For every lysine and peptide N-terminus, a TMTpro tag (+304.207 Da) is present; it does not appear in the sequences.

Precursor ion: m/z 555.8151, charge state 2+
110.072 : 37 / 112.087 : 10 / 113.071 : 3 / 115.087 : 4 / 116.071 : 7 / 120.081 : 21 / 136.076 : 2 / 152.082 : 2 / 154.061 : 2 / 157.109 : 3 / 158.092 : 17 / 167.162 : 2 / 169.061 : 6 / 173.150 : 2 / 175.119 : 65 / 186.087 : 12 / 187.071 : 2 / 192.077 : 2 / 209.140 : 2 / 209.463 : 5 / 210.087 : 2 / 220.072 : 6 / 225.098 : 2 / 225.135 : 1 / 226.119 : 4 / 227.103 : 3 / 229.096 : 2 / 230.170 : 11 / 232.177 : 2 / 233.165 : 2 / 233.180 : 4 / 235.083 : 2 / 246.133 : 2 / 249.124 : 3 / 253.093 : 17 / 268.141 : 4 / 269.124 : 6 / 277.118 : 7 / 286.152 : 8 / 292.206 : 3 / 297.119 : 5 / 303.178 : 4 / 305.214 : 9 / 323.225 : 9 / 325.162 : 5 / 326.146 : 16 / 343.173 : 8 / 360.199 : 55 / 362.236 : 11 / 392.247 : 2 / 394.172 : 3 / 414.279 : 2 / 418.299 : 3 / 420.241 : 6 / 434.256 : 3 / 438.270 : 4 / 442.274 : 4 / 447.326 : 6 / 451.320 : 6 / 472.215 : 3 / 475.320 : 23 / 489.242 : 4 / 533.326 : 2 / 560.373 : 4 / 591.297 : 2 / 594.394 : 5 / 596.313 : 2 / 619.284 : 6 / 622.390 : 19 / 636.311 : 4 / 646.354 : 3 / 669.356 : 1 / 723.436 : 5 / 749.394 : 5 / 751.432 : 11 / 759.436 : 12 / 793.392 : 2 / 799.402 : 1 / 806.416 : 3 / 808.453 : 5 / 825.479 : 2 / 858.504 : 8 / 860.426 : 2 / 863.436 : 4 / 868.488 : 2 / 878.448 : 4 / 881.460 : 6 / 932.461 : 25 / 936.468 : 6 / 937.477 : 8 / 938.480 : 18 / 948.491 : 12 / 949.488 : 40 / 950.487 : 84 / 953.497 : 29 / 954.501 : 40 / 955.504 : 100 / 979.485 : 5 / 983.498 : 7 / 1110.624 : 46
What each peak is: 175.119 [y1 +R]; 303.178 [y2 +Q]; 360.199 [y3 +G]; 489.242 [y4 +E]; 636.311 [y5 +F]; 749.394 [y6 +L]; 362.236 [b1 +G]; 475.320 [b2 +L]; 622.390 [b3 +F]; 751.432 [b4 +E]; 808.453 [b5 +G]; 157.109 [y1-H2O]; 158.092 [y1-NH3]; 286.152 [y2-NH3]; 343.173 [y3-NH3]; 472.215 [y4-NH3]; 619.284 [y5-NH3]; 447.326 [a2]; 594.394 [a3]; 723.436 [a4]; 1110.624 [precursor]; 112.087 [Imm-R-NH3]; 120.081 [Imm-F]; 305.214 [intact tag]
Peptide call: GLFEGQR, probability 0.99
Molecular formula: C43[13C]7H80N12[15N]2O14; Theoretical neutral mass: 1109.6154 Da; Bond coverage: 6 of 6; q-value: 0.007; Source protein: Phosphoglucomutase-like protein 5 (PGM5, Q15124); Protein's organism: Homo sapiens; Cleavage: one end was not made by the enzyme

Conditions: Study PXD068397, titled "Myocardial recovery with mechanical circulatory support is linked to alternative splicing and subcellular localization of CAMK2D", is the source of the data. The sample originates from Homo sapiens. The enzyme used for digestion was trypsin. Spectrometer: Q Exactive HF-X. The software merged each recognised isotope cluster into one peak at charge 1.